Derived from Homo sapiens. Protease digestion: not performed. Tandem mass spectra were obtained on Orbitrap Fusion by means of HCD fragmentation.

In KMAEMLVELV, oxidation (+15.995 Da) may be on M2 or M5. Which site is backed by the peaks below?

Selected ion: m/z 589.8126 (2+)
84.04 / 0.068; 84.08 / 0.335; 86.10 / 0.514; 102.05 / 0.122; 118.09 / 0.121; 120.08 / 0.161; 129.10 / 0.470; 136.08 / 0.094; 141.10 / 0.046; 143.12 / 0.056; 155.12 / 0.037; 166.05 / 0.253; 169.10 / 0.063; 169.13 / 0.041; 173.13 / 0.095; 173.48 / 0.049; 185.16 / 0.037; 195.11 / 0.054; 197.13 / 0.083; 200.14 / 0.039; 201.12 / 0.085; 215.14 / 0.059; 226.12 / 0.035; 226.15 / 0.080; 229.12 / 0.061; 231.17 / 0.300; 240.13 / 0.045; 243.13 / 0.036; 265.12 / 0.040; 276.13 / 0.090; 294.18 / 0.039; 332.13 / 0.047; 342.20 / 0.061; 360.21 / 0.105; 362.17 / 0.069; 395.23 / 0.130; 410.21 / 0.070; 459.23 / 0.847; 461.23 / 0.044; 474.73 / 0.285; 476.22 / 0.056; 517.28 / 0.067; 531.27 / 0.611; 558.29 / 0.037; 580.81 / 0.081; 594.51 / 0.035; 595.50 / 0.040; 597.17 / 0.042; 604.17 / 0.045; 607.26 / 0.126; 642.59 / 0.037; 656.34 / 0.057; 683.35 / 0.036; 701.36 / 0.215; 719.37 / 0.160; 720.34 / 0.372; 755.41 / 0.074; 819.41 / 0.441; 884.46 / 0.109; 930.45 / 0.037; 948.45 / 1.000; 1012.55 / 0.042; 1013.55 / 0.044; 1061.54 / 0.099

Localization to M2 is in line with b2 at 276.13 and b4 at 476.22; localization to M5 is not. M2 is the site: KM[Oxidation]AEMLVELV.

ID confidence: 0.98
Marked peaks: immonium E-H2O at 84.04; immonium K-NH3 at 84.08; immonium L/I at 86.10; immonium E at 102.05; y1 at 118.09; int. EL-CO at 215.14; int. VE at 229.12; y2 at 231.17; int. EL at 243.13; b2 at 276.13; int. AEM at 332.13; y3-H2O at 342.20; y3 at 360.21; b7²⁺ at 410.21; b8²⁺ at 474.73; b4 at 476.22; b9²⁺ at 531.27; prec-H2O²⁺ at 580.81; b5 at 607.26; b6-CH4SO at 656.34; b6 at 720.34; b7-CH4SO at 755.41; b7 at 819.41; b8-CH4SO at 884.46; b8-H2O at 930.45; b8 at 948.45; b9 at 1061.54
Looks chimeric with: SLFQGSVPPVM[Oxidation] (2+, m/z 589.30): y1 at 166.05; b2 at 201.12; y2 at 265.12; y3 at 362.17; y4 at 459.23; y5 at 558.29; b7 at 719.37; b10 at 1012.55